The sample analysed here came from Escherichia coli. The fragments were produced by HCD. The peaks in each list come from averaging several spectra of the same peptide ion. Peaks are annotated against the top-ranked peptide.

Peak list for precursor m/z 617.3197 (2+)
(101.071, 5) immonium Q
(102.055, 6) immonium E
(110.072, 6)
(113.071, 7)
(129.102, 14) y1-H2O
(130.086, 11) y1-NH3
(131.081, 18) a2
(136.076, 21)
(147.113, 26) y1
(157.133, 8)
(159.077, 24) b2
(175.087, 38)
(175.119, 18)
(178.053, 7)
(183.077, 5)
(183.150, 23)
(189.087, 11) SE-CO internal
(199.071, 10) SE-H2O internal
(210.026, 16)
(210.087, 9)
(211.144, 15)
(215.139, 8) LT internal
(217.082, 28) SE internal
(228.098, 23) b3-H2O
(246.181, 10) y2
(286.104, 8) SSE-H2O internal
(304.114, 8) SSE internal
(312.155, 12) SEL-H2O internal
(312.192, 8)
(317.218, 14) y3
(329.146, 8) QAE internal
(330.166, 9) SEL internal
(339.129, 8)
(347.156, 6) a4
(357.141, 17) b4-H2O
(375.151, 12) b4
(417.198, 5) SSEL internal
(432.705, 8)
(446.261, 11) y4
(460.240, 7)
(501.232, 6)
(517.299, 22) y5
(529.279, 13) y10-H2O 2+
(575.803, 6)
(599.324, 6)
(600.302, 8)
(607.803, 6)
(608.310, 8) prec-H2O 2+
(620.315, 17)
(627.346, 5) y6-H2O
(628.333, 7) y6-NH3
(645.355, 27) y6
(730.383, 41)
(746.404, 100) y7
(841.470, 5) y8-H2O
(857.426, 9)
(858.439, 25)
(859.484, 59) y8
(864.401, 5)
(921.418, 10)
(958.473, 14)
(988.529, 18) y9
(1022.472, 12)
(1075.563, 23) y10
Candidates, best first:
* ASSELTQAEAVK - confident
Mods: none; Monoisotopic mass: 1232.6248 Da; Intensity explained: 61%; Bonds covered: 10 of 11